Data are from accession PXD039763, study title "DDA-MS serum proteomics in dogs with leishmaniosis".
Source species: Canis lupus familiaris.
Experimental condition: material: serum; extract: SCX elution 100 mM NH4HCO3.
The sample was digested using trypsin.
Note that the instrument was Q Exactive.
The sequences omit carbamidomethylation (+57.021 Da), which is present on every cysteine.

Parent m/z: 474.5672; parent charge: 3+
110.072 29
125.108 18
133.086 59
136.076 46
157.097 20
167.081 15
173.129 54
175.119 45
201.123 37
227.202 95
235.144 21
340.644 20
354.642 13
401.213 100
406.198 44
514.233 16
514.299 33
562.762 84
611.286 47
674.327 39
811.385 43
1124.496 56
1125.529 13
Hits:
* LSPPSEHCIPER: secure, 99%
Elemental formula: C60H96N18O20S
Calculated monoisotopic mass: 1420.6769 Da
Mass error: +2.0 ppm
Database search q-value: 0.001
Organism: Canis lupus
Precursor neutral mass: 1420.680 Da
Termini: one end was not made by the enzyme
Residues whose order the peaks leave open: L1-S2, S5-E6, P10-E11
Peaks accounted for: 110.072 is immonium H, 173.129 is a2, 175.119 is y1, 201.123 is b2, 401.213 is y3, 406.198 is y6 2+, 514.233 is y8 2+, 514.299 is y4, 562.762 is y9 2+, 611.286 is y10 2+, 674.327 is y5, 811.385 is y6